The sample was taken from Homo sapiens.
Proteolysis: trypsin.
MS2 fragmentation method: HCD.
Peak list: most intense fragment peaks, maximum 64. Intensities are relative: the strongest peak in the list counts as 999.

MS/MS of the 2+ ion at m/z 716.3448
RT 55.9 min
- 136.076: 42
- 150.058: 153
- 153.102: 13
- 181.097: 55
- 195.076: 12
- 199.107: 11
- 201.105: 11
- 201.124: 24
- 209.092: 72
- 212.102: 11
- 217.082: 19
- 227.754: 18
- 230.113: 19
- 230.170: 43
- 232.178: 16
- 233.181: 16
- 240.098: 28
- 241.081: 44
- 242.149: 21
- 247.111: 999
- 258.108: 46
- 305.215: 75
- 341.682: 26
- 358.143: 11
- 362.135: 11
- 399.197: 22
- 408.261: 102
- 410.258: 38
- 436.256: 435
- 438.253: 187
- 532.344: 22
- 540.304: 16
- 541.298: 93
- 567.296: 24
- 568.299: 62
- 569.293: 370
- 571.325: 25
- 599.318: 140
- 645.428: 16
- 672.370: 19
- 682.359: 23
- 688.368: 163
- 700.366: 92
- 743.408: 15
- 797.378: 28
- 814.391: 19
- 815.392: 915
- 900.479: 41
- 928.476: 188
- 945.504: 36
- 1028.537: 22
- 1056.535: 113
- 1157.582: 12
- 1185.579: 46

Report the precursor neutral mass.
With 1.00728 as the proton mass, (m/z − 1.00728) × 2 = 1430.675 Da.

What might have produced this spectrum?
(+304.21)-MYTDIQEPM
Confidence: 0.99

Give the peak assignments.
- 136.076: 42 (Y immonium)
- 150.058: 153 (y1)
- 153.102: 13 (?)
- 181.097: 55 (?)
- 195.076: 12 (?)
- 199.107: 11 (?)
- 201.105: 11 (?)
- 201.124: 24 (?)
- 209.092: 72 (?)
- 212.102: 11 (?)
- 217.082: 19 (int(TD))
- 227.754: 18 (?)
- 230.113: 19 (int(QE-28))
- 230.170: 43 (?)
- 232.178: 16 (?)
- 233.181: 16 (?)
- 240.098: 28 (int(QE-18))
- 241.081: 44 (?)
- 242.149: 21 (int(IQ))
- 247.111: 999 (y2)
- 258.108: 46 (int(QE))
- 305.215: 75 (cleaved tag)
- 341.682: 26 (?)
- 358.143: 11 (y3-18)
- 362.135: 11 (?)
- 399.197: 22 (?)
- 408.261: 102 (a1)
- 410.258: 38 (?)
- 436.256: 435 (b1)
- 438.253: 187 (?)
- 532.344: 22 (?)
- 540.304: 16 (?)
- 541.298: 93 (?)
- 567.296: 24 (?)
- 568.299: 62 (?)
- 569.293: 370 (?)
- 571.325: 25 (a2)
- 599.318: 140 (b2)
- 645.428: 16 (?)
- 672.370: 19 (a3)
- 682.359: 23 (b3-18)
- 688.368: 163 (?)
- 700.366: 92 (b3)
- 743.408: 15 (?)
- 797.378: 28 (b4-18)
- 814.391: 19 (?)
- 815.392: 915 (b4)
- 900.479: 41 (a5)
- 928.476: 188 (b5)
- 945.504: 36 (?)
- 1028.537: 22 (a6)
- 1056.535: 113 (b6)
- 1157.582: 12 (a7)
- 1185.579: 46 (b7)

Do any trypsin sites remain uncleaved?
Missed sites: 0.

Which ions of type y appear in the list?
y1 and y2.

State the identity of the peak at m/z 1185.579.
The ion b7 gives the peak at m/z 1185.579; it corresponds to the first 7 residues (MYTDIQE), charge 1+.